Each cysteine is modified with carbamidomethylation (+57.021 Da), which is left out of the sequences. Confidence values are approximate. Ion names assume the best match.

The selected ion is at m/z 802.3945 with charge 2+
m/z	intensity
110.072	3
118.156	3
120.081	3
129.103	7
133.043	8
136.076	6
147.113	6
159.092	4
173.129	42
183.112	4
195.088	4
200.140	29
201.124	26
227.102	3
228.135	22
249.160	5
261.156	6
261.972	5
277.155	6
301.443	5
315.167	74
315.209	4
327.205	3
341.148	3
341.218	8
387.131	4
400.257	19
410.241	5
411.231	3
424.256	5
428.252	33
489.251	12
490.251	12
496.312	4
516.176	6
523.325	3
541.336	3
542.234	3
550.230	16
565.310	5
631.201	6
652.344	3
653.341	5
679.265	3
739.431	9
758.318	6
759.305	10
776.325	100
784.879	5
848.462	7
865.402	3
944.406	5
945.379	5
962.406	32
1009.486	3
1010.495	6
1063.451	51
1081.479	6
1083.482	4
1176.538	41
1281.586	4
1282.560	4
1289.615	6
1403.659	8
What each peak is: y1 (147.113), y2 (261.156), y4 (550.230), y6 (776.325), y7 (962.406), y8 (1063.451), y9 (1176.538), y10 (1289.615), y11 (1403.659), b2 (201.124), b3 (315.167), b4 (428.252), b5 (541.336), y1-H2O (129.103), y6-H2O (758.318), y6-NH3 (759.305), y7-NH3 (945.379), b2-H2O (183.112), b4-H2O (410.241), b5-H2O (523.325), a2 (173.129), a4 (400.257), PE internal (227.102), VNI internal (327.205), NII internal (341.218), PEC internal (387.131), PECE internal (516.176), imm. C(cam) (133.043), imm. W (159.092)
Suggested sequence: TVNIITWPECENK
Posterior probability: 99%
Chemical formula: C70H110N18O23S | Precursor mass error: +2.0 ppm | Explained intensity: 72% | Cleavages seen: 9 of 12 | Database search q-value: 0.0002 | Residues whose order the peaks leave open: T1-V2, P8-E9, C10-E11
Another precursor seems to contribute: INTHVSPVCLAETNDNFPGGMK, 3+, precursor 801.05. Ions: b2 (228.135), y5 (489.251), b5 (565.310), b6 (652.344), b8 (848.462)

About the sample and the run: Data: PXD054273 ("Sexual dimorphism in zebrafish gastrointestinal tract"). Sample origin: Danio rerio. Label-free proteomics of the zebrafish gastrointestinal tract to identify proteins underlying sexual dimorphism in digestion, absorption and drug metabolism. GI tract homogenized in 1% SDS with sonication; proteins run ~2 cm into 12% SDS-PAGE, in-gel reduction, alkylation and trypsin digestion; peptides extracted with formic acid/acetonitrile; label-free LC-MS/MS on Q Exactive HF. Recorded for this sample: material: gastrointestinal tract. Proteolysis: trypsin. For these measurements the instrument was Q Exactive HF and fragmentation was done by HCD.